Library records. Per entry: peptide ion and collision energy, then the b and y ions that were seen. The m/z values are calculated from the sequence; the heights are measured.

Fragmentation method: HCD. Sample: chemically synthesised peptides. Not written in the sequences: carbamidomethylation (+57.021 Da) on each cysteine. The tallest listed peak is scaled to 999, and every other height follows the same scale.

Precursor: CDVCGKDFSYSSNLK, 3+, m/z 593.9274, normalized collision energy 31
147.113   240 y1; 260.197   140 y2
276.065   969 b2; 356.187   80 y6 2+
374.240   120 y3; 375.133   539 b3
418.157   140 b7 2+; 461.272   260 y4
491.691   30 b8 2+; 535.164   70 b4
548.304   859 y5; 592.185   30 b5
594.798   120 y10 2+; 623.309   270 y11 2+
703.324   999 y12 2+; 711.367   629 y6
720.280   20 b6; 752.859   509 y13 2+
798.399   699 y7; 810.372   280 y14 2+
835.307   190 b7; 945.468   250 y8
1060.495   370 y9; 1069.408   30 b9
1245.611   110 y11

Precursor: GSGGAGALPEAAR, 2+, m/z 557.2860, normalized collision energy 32
145.061   40 b2; 175.119   60 y1
202.082   40 b3; 246.156   20 y2
259.104   70 b4; 317.193   70 y3
330.141   70 b5; 446.236   20 y4
458.199   40 b7; 543.289   999 y5
571.283   10 b8; 656.373   380 y6
727.410   200 y7; 784.431   829 y8
855.468   190 y9; 912.490   70 y10
969.511   80 y11

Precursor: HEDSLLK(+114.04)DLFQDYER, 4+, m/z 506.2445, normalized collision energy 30
175.119   150 y1; 267.109   100 b2
304.162   140 y2; 382.136   50 b3
467.225   320 y3; 469.168   490 b4
469.241   40 b7 2+; 526.754   110 b8 2+
582.252   999 y4; 664.318   290 y9 2+
695.336   300 b6; 710.310   360 y5
720.859   150 y10 2+; 857.379   140 y6
970.463   100 y7; 1052.501   50 b8
1085.490   120 y8

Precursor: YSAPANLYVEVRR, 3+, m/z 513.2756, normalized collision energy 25
175.119   10 y1; 251.103   130 b2
322.140   10 b3; 524.799   20 y8 2+
560.317   70 y9 2+; 608.844   999 y10 2+
644.362   759 y11 2+; 687.878   689 y12 2+

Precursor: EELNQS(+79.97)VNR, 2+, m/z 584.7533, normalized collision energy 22
175.119   280 y1; 259.092   709 b2
289.162   629 y2; 342.147   40 y5 2+
372.177   230 b3; 388.230   230 y3
399.169   519 y6 2+; 455.711   999 y7 2+
486.219   120 b4; 520.232   110 y8 2+
555.229   929 y4; 614.278   80 b5
683.287   490 y5; 797.330   919 y6
910.414   649 y7

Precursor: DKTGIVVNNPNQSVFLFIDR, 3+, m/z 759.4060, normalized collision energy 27
175.119   90 y1; 244.129   90 b2
290.146   120 y2; 345.177   40 b3
402.198   20 b4; 403.230   180 y3
405.729   30 y6 2+; 471.256   30 b9 2+
515.282   180 b5; 519.783   10 b10 2+
550.298   480 y4; 562.809   30 y9 2+
576.804   40 b11 2+; 614.351   240 b6
619.830   10 y10 2+; 640.833   120 b12 2+
663.382   380 y5; 668.356   420 y11 2+
713.419   190 b7; 725.378   140 y12 2+
733.884   40 b14 2+; 782.399   10 y13 2+
807.418   30 b15 2+; 810.451   999 y6
827.462   100 b8; 831.934   30 y14 2+
863.960   20 b16 2+; 881.468   20 y15 2+
909.519   330 y7; 937.494   10 b17 2+
941.505   290 b9; 996.551   500 y8
1038.558   20 b10; 1124.610   190 y9
1152.601   60 b11; 1238.653   60 y10
1280.659   10 b12; 1335.706   90 y11
1449.749   20 y12

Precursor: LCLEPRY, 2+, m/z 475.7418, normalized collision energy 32
182.081   200 y1; 274.122   340 b2
338.182   20 y2; 387.206   30 b3
419.200   110 y6 2+; 435.235   989 y3
564.278   290 y4; 677.362   999 y5
837.392   559 y6

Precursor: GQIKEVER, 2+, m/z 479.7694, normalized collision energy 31
175.119   200 y1; 186.087   849 b2
299.171   70 b3; 304.162   50 y2
330.687   160 y5 2+; 387.229   140 y6 2+
403.230   200 y3; 532.273   639 y4
556.309   20 b5; 655.377   20 b6
660.367   999 y5; 773.452   659 y6
784.420   30 b7

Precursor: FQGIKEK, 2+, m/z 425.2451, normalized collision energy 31
147.113   420 y1; 276.134   200 b2
333.156   50 b3; 351.711   40 y6 2+
404.250   170 y3; 517.334   50 y4
574.356   999 y5; 702.414   110 y6

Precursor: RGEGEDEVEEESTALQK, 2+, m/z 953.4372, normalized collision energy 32
147.113   661 y1; 275.171   959 y2
343.172   310 b3; 388.255   999 y3
459.293   607 y4; 565.733   513 b10 2+
630.255   823 b11 2+; 644.263   904 b6
647.372   257 y6; 773.306   283 b7
872.374   972 b8; 1001.417   904 b9
1130.460   864 b10; 1259.502   797 b11
1346.534   446 b12; 1518.619   891 b14
1631.703   932 b15

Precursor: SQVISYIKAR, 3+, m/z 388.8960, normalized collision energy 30
175.119   120 y1; 216.098   400 b2
244.171   30 y4 2+; 246.156   110 y2
315.166   40 b3; 325.703   140 y5 2+
369.219   559 y6 2+; 374.251   380 y3
425.761   300 y7 2+; 475.295   130 y8 2+
487.335   350 y4; 650.398   250 y5
737.430   999 y6; 850.515   100 y7